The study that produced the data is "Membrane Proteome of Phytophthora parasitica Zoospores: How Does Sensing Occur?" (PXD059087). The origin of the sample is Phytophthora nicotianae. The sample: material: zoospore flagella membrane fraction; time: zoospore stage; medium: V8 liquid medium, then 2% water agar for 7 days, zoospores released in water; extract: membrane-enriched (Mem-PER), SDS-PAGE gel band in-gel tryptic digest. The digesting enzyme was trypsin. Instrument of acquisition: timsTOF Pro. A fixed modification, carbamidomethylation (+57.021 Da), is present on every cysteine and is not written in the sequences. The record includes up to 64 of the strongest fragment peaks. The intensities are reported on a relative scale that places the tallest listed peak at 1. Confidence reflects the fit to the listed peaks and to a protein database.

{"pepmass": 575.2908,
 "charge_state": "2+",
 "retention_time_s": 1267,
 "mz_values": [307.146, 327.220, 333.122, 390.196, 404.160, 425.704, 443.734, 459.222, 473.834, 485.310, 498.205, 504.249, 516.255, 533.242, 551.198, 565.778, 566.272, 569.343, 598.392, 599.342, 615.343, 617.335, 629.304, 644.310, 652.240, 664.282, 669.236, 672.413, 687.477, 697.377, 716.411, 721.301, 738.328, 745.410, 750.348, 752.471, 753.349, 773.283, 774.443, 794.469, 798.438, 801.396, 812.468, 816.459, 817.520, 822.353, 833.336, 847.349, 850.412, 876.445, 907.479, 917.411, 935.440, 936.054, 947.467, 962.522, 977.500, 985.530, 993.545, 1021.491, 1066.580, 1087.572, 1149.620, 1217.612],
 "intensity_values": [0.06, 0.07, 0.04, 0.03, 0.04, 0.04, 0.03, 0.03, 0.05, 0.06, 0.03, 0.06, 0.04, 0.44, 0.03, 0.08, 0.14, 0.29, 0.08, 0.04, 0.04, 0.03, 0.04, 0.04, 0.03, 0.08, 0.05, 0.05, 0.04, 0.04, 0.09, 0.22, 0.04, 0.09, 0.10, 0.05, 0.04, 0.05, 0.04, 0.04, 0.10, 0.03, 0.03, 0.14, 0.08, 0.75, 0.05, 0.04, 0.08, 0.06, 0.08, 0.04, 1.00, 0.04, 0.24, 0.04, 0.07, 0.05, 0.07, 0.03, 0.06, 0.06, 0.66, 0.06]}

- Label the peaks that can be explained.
  935.44: y8
822.35: y7
533.24: y4
721.30: y6
664.28: y5
307.15: y2
516.26: y9-NH3++
459.22: y8-H2O++
617.34: b6

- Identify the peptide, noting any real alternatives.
  - TLLTGMPECK: near certain, 99%